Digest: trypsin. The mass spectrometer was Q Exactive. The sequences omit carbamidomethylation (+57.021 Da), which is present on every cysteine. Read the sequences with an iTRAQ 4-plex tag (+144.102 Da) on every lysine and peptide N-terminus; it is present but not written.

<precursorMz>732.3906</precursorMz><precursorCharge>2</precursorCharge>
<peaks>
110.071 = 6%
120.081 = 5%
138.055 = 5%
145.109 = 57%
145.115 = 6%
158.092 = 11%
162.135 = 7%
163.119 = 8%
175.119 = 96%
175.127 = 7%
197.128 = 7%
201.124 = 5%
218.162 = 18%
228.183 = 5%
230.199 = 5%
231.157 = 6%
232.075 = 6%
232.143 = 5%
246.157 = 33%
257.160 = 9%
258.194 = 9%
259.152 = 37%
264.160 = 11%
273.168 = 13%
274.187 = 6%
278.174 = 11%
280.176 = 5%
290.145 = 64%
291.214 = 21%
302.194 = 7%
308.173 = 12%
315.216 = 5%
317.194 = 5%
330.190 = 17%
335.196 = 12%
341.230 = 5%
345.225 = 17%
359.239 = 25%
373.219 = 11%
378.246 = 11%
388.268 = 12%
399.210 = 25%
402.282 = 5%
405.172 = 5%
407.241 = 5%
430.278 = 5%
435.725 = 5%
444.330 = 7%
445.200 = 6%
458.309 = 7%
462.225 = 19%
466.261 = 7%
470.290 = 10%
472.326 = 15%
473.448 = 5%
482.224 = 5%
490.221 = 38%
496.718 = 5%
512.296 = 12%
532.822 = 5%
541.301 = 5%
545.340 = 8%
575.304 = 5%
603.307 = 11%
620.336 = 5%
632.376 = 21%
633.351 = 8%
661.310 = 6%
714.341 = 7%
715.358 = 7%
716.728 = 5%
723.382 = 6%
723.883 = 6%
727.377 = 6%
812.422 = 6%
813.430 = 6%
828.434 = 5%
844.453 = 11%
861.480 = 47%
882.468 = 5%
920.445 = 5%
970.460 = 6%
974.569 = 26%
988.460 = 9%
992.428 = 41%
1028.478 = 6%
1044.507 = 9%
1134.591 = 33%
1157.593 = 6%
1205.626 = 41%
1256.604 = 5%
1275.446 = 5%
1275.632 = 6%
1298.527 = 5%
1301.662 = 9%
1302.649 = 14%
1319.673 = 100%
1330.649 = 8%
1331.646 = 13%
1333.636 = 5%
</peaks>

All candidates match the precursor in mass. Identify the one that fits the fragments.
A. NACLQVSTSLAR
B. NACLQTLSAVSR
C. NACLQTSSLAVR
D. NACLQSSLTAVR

Candidate C: NACLQTSSLAVR. Matched b and y ions per candidate: 11 for A, 10 for B, 14 for C and 11 for D.

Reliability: almost certain, 99%
Identified fragments: 175.119: y1+; 274.187: y2+; 345.225: y3+; 458.309: y4+; 545.340: y5+; 632.376: y6+; 861.480: y8+; 974.569: y9+; 1134.591: y10+; 1205.626: y11+; 259.152: b1+; 330.190: b2+; 490.221: b3+; 603.307: b4+; 158.092: y1-NH3+; 257.160: y2-NH3+; 308.173: y6-NH3++; 844.453: y8-NH3+; 714.341: b5-NH3+; 988.460: b8-H2O+; 231.157: a1+; 302.194: a2+; 462.225: a3+; 723.382: precursor-H2O++; 723.883: precursor-NH3++; 145.109: tag ion